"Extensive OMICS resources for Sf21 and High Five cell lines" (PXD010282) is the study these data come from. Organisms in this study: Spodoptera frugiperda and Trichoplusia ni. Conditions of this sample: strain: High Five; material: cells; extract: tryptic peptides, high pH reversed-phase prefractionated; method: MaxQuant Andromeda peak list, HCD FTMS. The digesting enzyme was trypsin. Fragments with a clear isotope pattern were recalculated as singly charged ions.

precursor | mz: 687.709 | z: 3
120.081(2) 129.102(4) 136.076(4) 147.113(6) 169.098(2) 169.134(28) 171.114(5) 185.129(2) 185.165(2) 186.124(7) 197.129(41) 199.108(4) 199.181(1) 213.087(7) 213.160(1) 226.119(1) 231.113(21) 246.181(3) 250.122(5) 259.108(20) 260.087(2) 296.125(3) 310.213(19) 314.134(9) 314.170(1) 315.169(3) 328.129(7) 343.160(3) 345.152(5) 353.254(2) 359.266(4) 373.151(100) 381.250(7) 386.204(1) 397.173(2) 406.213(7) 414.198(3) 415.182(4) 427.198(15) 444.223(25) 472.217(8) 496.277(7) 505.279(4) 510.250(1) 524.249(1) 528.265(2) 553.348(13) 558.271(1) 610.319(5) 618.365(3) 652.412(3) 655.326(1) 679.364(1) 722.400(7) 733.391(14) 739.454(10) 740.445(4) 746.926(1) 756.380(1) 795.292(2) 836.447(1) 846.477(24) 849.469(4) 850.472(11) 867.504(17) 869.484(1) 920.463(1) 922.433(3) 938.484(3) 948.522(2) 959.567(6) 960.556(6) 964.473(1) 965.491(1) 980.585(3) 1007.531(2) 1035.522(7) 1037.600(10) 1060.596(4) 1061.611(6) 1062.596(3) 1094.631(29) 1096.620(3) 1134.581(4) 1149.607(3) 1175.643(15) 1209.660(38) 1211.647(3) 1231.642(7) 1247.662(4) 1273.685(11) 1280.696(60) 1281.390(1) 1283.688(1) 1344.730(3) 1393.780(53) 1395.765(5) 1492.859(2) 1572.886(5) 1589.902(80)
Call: (pyro)-QFNVPVIADGGIQSVGHIVK
Conf.: very strong
Close rivals: none in contention
PTMs: cyclisation to pyroglutamate on the N-terminus
Formula: C94H149N25O27
Intensity explained: 70%
Backbone bonds with an ion: 16 of 19
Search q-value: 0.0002
Precursor neutral mass: 2060.105 Da
Order not fixed by the main ion series: Q1-F2, G16-H17
Fragment annotation:
- imm. F, 120.08
- y1-H2O, 129.10
- y1, 147.11
- int(VP-CO), 169.13
- int(GI), 171.11
- int(IA), 185.13
- int(VI-CO), 185.17
- int(VP), 197.13
- int(VI), 213.16
- a2, 231.11
- y2, 246.18
- b2, 259.11
- int(PVI), 310.21
- int(QSV), 315.17
- int(DGGI), 343.16
- a3, 345.15
- y3, 359.27
- b3, 373.15
- int(PVIA), 381.25
- int(GIQS), 386.20
- a4, 444.22
- b4, 472.22
- int(PVIAD), 496.28
- y5, 553.35
- y6, 652.41
- y7, 739.45
- y15 2+, 746.93
- y8-NH3, 850.47
- y8, 867.50
- y9, 980.59
- y11, 1094.63
- y12, 1209.66
- y13, 1280.70
- y14, 1393.78
- y15, 1492.86
- y16-NH3, 1572.89
- y16, 1589.90